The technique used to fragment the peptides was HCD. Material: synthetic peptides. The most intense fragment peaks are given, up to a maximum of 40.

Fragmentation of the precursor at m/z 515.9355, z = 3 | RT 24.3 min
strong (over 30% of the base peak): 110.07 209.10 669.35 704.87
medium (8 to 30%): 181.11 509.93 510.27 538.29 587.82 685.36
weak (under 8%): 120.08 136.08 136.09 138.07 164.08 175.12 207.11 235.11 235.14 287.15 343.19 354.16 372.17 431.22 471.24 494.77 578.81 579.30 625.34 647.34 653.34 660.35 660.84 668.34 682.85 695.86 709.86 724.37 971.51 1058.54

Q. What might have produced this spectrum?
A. HAYVSFRPPTSQR
Probability: 0.99

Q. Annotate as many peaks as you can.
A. 669.35 y11²⁺; 704.87 y12²⁺; 209.10 b2; 110.07 imm. H; 587.82 y10²⁺; 181.11 a2; 685.36 y6; 538.29 y9²⁺; 510.27 parent-H2O³⁺ 13C; 509.93 parent-H2O³⁺; 175.12 y1; 354.16 b3-H2O; 431.22 b7²⁺; 372.17 b3; 343.19 y6²⁺; 1058.54 y9-NH3; 235.11 internal-AY; 660.84 y11-NH3²⁺; 695.86 y12-H2O²⁺; 471.24 b4; 494.77 y8²⁺; 120.08 imm. F; 207.11 internal-AY-CO; 668.34 y6-NH3; 660.35 y11-H2O²⁺; 136.08 imm. Y; 579.30 y10-NH3²⁺; 971.51 y8-NH3

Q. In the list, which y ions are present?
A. y1, y6, y8, y9, y10, y11 and y12.

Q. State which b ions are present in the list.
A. b2, b3, b4 and b7.

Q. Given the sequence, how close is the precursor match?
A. The expected m/z is 515.9355, making the error -0.1 ppm.